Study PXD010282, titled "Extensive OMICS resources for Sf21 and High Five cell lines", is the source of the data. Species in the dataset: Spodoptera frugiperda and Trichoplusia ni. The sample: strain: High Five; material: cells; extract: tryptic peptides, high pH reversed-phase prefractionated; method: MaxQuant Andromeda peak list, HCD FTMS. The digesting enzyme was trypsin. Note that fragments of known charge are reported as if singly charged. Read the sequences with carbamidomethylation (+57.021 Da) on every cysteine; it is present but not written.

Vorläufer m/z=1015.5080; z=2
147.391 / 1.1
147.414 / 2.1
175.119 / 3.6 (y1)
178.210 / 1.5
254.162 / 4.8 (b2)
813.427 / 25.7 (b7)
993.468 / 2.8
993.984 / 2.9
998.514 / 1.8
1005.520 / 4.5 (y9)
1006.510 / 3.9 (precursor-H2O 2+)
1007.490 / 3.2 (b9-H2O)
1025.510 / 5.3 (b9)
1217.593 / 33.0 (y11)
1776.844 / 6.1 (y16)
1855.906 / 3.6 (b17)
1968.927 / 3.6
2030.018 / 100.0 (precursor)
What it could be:
1. PRPAIYDPDFIAANQADR (60%)
2. anything else (40%)
Measured neutral mass: 2029.001 Da